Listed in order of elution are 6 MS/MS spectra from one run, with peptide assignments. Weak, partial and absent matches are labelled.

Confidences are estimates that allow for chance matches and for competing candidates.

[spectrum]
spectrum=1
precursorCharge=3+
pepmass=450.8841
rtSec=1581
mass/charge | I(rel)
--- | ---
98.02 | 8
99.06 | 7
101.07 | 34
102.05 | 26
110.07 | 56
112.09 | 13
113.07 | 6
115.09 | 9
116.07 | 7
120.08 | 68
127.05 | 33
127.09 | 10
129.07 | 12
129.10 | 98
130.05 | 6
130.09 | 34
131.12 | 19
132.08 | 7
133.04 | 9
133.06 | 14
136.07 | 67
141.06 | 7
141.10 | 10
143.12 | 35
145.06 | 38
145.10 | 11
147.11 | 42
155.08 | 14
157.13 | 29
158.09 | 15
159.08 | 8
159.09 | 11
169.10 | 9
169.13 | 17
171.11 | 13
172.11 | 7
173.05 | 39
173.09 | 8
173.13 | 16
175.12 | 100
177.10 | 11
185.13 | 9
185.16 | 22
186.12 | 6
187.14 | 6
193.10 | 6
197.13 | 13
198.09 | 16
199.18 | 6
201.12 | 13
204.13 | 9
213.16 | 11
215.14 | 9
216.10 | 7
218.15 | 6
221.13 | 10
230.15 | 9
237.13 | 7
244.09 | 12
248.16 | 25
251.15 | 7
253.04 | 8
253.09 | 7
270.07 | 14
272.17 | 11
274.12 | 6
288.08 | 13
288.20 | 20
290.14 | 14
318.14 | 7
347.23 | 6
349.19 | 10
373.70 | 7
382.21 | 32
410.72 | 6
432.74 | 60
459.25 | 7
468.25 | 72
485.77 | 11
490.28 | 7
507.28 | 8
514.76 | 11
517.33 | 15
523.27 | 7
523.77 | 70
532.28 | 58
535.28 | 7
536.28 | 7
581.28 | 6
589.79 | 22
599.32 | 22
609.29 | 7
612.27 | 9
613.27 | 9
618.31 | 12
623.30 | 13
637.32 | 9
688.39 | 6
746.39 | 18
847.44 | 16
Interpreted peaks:
101.07 → immonium Q
112.09 → immonium R-NH3
120.08 → immonium F
145.06 → a(2)
158.09 → y(1)-NH3
173.05 → b(2)
175.12 → y(1)
270.07 → b(3)-H2O
288.08 → b(3)
288.20 → y(2)
373.70 → y(5)-NH3++
382.21 → y(5)++
432.74 → y(6)++
459.25 → y(7)-H2O++
468.25 → y(7)++
523.27 → y(8)-H2O++
523.77 → y(8)-NH3++
532.28 → y(8)++
581.28 → y(9)-NH3++
589.79 → y(9)++
599.32 → y(4)-NH3
618.31 → y(10)++
746.39 → y(5)-NH3
847.44 → y(6)-NH3
Possible sequences:
1. DGDQATFD(+57.02)RLR, probability 70%

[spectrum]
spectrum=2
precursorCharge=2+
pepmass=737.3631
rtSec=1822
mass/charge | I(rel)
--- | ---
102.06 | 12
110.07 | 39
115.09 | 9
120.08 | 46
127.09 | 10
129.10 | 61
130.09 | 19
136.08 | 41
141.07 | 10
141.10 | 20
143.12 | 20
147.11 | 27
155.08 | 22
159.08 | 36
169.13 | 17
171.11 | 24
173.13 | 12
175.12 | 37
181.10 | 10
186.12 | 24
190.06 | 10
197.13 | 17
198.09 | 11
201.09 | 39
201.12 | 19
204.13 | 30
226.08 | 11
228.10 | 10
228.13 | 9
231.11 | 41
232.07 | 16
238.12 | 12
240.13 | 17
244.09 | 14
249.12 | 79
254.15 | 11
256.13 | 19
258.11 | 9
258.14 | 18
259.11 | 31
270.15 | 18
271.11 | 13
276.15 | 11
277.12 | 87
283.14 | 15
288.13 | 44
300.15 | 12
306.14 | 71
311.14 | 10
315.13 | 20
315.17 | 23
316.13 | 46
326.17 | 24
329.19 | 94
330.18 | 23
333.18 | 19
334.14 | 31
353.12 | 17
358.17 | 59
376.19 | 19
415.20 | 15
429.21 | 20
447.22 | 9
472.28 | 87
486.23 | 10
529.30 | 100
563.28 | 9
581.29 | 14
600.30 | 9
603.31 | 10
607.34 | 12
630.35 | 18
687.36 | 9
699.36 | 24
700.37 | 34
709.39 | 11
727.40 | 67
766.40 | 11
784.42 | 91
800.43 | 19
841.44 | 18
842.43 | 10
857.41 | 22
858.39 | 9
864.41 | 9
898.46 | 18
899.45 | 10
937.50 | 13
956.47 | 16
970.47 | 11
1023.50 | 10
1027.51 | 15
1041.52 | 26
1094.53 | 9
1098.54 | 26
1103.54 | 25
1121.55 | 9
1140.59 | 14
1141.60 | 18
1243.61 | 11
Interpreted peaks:
102.06 → a(1)
120.08 → immonium F
129.10 → y(1)-H2O
130.09 → y(1)-NH3
147.11 → y(1)
238.12 → int(PGT-H2O)
249.12 → a(2)
256.13 → int(PGT)
259.11 → b(2)-H2O
277.12 → b(2)
300.15 → int(VAE)
315.13 → int(AEN)
315.17 → y(2)-H2O
333.18 → y(2)
358.17 → b(3)-H2O
376.19 → b(3)
429.21 → b(4)-H2O
447.22 → b(4)
529.30 → y(4)
630.35 → y(5)
687.36 → y(6)
766.40 → y(7)-H2O
784.42 → y(7)
898.46 → y(8)
1027.51 → y(9)
1098.54 → y(10)
Possible sequences:
1. EFVAENPGTPVE(+57.02)K, probability 55%
2. EFVAE(+57.02)NPGTPVEK, probability 20%
Too few site-determining ions to place the modification firmly.

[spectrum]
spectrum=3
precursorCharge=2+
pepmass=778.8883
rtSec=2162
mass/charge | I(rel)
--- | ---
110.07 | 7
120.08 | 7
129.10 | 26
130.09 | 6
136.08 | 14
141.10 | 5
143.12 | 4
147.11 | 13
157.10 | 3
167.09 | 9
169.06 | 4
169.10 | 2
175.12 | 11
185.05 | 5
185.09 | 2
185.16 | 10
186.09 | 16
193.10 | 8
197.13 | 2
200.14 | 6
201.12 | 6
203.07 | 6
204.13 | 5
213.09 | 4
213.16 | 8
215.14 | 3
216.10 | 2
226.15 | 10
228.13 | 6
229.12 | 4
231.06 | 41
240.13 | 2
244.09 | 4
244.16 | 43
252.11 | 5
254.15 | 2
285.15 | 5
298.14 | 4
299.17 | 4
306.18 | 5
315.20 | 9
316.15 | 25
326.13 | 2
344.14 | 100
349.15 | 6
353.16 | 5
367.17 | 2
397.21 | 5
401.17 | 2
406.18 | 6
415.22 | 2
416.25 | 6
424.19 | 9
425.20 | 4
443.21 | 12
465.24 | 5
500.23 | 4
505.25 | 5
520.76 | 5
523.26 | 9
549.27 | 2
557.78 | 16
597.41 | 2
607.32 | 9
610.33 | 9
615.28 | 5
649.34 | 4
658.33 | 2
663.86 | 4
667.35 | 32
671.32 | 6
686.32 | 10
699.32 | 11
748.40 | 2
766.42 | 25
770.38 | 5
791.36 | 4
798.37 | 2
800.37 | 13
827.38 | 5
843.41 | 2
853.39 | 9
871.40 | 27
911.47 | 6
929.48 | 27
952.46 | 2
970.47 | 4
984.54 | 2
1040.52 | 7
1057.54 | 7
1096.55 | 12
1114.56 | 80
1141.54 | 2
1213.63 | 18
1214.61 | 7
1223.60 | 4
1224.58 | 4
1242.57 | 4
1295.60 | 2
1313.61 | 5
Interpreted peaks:
110.07 → immonium H
129.10 → y(1)-H2O
130.09 → y(1)-NH3
136.08 → immonium Y
141.10 → int(AP-CO)
147.11 → y(1)
157.10 → int(VG)
169.10 → int(AP)
185.16 → int(LV-CO)
186.09 → int(GQ)
201.12 → int(DL-CO)
203.07 → a(2)
213.16 → int(LV)
226.15 → y(2)-H2O
229.12 → int(DL)
231.06 → b(2)
244.16 → y(2)
252.11 → int(GH(+57.02))
285.15 → int(VGQ)
315.20 → y(3)
316.15 → a(3)
326.13 → b(3)-H2O
344.14 → b(3)
349.15 → int(GQY)
353.16 → int(GH(+57.02)T)
367.17 → int(H(+57.02)TA)
415.22 → a(4)
416.25 → y(4)
424.19 → int(GH(+57.02)TA)
425.20 → b(4)-H2O
443.21 → b(4)
465.24 → y(8)++
500.23 → b(5)
520.76 → y(9)-NH3++
549.27 → y(10)-NH3++
557.78 → y(10)++
607.32 → y(11)++
610.33 → y(5)
649.34 → y(6)-H2O
663.86 → y(12)++
667.35 → y(6)
748.40 → y(7)-H2O
766.42 → y(7)
770.38 → prec-NH3++
791.36 → b(7)
911.47 → y(8)-H2O
929.48 → y(8)
1040.52 → y(9)-NH3
1057.54 → y(9)
1096.55 → y(10)-H2O
1114.56 → y(10)
1213.63 → y(11)
1242.57 → b(11)
1295.60 → b(12)-H2O
1313.61 → b(12)
Possible sequences:
1. DDLVGQYVGH(+57.02)TAPK, probability 90%
Intensity explained: 74% | Order not shown by the fragments: none

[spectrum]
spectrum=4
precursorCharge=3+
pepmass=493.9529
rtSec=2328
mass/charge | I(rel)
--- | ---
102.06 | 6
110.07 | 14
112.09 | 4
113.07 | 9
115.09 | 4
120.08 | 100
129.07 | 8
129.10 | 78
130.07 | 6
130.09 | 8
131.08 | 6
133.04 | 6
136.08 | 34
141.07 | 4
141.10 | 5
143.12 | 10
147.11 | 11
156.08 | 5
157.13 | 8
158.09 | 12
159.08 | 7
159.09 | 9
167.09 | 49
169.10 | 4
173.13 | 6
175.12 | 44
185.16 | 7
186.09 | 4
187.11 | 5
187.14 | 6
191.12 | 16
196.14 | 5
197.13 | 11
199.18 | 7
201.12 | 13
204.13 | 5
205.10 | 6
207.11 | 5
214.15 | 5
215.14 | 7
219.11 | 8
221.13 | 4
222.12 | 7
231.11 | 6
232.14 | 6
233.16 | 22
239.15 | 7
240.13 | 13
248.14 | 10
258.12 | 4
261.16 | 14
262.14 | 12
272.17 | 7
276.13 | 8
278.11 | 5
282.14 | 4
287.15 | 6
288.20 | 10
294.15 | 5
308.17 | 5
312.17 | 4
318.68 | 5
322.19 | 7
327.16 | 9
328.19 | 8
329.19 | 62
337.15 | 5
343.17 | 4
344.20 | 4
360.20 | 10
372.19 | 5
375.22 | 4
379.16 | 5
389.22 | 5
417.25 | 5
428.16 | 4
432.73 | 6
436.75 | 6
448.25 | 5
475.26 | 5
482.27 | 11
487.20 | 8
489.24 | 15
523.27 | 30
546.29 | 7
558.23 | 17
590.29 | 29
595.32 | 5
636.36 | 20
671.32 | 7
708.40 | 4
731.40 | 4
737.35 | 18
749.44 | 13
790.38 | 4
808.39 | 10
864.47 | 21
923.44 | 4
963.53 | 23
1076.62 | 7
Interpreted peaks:
110.07 → immonium H
112.09 → immonium R-NH3
120.08 → b(2)-H2O++
158.09 → y(1)-NH3
175.12 → y(1)
232.14 → y(2)
239.15 → b(2)-H2O
240.13 → b(2)-NH3
262.14 → y(4)++
312.17 → y(3)-NH3
318.68 → y(5)++
328.19 → int(IVD)
329.19 → y(3)
375.22 → y(6)++
389.22 → int(QFI)
432.73 → y(7)++
475.26 → int(FIVD)
482.27 → y(8)++
523.27 → y(4)
636.36 → y(5)
731.40 → b(6)
749.44 → y(6)
864.47 → y(7)
963.53 → y(8)
1076.62 → y(9)
Possible sequences:
1. KQFIVDIIH(+57.02)PGR, probability 90%
Intensity explained: 38% | Order not shown by the fragments: K1-F3

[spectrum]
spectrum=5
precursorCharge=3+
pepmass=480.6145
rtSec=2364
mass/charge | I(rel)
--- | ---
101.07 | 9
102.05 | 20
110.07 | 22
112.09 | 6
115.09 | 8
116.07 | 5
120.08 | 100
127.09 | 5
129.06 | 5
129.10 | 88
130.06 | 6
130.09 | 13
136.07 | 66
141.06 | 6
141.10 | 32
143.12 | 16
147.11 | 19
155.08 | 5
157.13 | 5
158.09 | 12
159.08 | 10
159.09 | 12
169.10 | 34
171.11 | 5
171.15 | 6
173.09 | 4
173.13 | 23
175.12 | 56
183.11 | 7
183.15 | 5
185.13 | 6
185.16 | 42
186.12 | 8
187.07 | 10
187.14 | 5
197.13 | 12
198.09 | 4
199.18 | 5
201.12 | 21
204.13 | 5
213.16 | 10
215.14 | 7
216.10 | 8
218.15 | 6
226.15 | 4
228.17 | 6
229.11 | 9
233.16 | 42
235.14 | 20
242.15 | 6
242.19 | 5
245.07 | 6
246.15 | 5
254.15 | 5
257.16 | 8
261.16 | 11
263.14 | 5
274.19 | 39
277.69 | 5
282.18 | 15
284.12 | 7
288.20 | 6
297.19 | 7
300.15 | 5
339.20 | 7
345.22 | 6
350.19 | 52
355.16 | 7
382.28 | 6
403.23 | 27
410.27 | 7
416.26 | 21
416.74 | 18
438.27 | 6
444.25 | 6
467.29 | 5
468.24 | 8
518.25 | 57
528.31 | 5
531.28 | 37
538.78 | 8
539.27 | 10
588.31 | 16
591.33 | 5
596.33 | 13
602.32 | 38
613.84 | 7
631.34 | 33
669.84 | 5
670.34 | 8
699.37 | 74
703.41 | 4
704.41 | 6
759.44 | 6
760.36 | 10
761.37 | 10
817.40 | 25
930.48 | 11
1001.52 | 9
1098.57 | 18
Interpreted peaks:
102.05 → immonium E
112.09 → immonium R-NH3
158.09 → y(1)-NH3
175.12 → y(1)
185.16 → a(2)
213.16 → b(2)
242.15 → int(ALG)
257.16 → y(2)-NH3
274.19 → y(2)
282.18 → int(PAL)
297.19 → int(KPA)
300.15 → int(LGE)
339.20 → int(PALG)
403.23 → y(3)
410.27 → int(IKPA)
468.24 → int(PALGE)
518.25 → y(4)
613.84 → y(11)++
631.34 → y(5)
817.40 → y(7)
930.48 → y(8)
1001.52 → y(9)
1098.57 → y(10)
Possible sequences:
1. VIKPALGELDEVR at M+1, probability 99%
Intensity explained: 28% | Order not shown by the fragments: V1-I2, G7-E8

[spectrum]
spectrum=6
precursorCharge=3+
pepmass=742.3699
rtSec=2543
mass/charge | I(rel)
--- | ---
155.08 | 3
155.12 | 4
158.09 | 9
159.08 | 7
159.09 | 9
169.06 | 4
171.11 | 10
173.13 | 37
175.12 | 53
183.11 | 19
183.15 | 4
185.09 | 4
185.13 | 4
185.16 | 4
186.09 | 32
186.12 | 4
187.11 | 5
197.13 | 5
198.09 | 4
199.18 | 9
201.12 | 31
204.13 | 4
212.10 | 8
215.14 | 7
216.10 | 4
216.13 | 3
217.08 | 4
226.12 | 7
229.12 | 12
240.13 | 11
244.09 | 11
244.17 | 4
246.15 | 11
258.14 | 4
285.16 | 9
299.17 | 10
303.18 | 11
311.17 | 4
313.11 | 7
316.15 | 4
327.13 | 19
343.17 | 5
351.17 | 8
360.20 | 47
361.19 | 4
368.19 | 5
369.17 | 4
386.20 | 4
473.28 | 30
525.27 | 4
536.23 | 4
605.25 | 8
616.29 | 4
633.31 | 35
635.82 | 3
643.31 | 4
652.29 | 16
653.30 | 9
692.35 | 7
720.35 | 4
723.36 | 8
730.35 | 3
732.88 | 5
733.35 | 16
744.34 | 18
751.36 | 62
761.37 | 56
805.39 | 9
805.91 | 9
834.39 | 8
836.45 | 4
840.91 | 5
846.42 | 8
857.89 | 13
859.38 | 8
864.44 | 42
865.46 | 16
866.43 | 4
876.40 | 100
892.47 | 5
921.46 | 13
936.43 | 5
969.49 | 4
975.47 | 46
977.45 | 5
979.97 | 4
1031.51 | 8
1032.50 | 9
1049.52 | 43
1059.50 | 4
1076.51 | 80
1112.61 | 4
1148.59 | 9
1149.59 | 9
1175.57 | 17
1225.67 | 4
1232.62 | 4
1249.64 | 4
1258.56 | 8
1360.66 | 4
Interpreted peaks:
158.09 → y(1)-NH3
171.11 → int(IG)
173.13 → int(VT-CO)
175.12 → y(1)
183.11 → int(VT-H2O)
186.09 → int(GQ)
201.12 → int(VT)
216.10 → int(DQ-CO)
216.13 → b(2)
217.08 → int(SE)
229.12 → int(EV)
244.09 → int(DQ)
246.15 → y(2)
285.16 → int(GQV)
299.17 → int(IGQ)
303.18 → y(3)
316.15 → int(SEV)
360.20 → y(4)
386.20 → int(GQVT)
473.28 → y(5)
525.27 → b(10)++
616.29 → y(6)-NH3
633.31 → y(6)
643.31 → y(12)-H2O++
652.29 → b(6)
723.36 → b(14)-H2O++
733.35 → b(7)-H2O
744.34 → y(7)-NH3
751.36 → b(7)
761.37 → y(7)
836.45 → a(8)
864.44 → b(8)
876.40 → y(8)
921.46 → b(9)
975.47 → y(9)
1031.51 → b(10)-H2O
1032.50 → b(10)-NH3
1049.52 → b(10)
1076.51 → y(10)
1148.59 → b(11)
1149.59 → b(11) M+1
1175.57 → y(11)
1232.62 → b(12)-NH3
1249.64 → b(12)
1360.66 → y(13)
Possible sequences:
1. KSYGSEVIGQVTVDQC(+57.02)IGGAR at M+1, probability 90%
Intensity explained: 74% | Order not shown by the fragments: K1-S2, Y3-E6

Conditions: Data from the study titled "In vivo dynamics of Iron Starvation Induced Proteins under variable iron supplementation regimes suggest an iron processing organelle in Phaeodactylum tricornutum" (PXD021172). Sample: Phaeodactylum tricornutum. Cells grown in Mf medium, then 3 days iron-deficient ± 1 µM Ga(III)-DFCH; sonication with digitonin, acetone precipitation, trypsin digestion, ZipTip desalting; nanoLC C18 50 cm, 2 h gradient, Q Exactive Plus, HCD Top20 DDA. Protease for the digest: trypsin. The mass spectrometer used for acquisition was Q Exactive Plus.